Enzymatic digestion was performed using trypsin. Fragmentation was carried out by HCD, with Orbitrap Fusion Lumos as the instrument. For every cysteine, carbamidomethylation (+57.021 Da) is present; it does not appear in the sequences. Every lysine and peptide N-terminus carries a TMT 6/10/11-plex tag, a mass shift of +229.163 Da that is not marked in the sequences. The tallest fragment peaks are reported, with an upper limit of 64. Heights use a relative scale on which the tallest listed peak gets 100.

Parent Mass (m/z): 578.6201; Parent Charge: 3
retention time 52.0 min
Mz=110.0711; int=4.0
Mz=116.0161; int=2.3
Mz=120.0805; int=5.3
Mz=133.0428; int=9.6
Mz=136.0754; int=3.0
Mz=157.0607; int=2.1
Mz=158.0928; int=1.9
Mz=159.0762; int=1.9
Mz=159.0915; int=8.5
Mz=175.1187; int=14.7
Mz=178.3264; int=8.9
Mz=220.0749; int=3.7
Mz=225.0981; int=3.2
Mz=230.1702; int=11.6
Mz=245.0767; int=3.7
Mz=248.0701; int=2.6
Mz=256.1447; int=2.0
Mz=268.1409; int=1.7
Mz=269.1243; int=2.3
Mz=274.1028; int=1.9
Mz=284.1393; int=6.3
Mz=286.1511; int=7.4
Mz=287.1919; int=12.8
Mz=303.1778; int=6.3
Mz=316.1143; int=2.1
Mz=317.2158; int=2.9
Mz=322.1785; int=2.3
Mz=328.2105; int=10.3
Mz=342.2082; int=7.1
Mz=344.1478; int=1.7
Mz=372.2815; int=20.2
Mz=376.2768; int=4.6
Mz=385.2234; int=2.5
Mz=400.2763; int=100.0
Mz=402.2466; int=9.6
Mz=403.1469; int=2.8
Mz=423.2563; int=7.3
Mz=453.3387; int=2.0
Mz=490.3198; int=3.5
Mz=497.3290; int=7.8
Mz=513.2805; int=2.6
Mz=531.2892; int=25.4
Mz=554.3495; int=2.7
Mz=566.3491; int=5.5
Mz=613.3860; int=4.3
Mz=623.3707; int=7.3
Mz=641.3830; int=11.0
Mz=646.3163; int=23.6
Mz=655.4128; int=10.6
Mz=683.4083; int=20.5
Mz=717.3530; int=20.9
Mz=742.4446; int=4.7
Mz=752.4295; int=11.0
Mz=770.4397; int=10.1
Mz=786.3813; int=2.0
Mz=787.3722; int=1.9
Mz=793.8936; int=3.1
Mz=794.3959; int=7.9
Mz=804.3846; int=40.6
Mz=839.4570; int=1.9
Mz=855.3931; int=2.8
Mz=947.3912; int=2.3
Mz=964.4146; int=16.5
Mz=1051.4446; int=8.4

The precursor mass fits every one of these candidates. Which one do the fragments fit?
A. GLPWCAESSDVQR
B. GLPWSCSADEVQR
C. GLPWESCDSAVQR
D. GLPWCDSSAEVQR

B: GLPWSCSADEVQR.

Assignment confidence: 0.99
Peak identities: 175.1187 = y1 | 303.1778 = y2 | 402.2466 = y3 | 531.2892 = y4 | 646.3163 = y5 | 717.3530 = y6 | 804.3846 = y7 | 964.4146 = y8 | 1051.4446 = y9 | 287.1919 = b1 | 400.2763 = b2 | 497.3290 = b3 | 683.4083 = b4 | 770.4397 = b5 | 158.0928 = y1-NH3 | 286.1511 = y2-NH3 | 385.2234 = y3-NH3 | 513.2805 = y4-H2O | 786.3813 = y7-H2O | 947.3912 = y8-NH3 | 752.4295 = b5-H2O | 372.2815 = a2 | 655.4128 = a4 | 742.4446 = a5 | 159.0762 = internal SA | 220.0749 = internal SC-CO | 245.0767 = internal DE | 248.0701 = internal SC | 256.1447 = internal PW-CO | 274.1028 = internal SAD | 284.1393 = internal PW | 316.1143 = internal ADE | 344.1478 = internal DEV | 403.1469 = internal SADE | 133.0428 = immonium C(cam) | 159.0915 = immonium W | 230.1702 = cleaved tag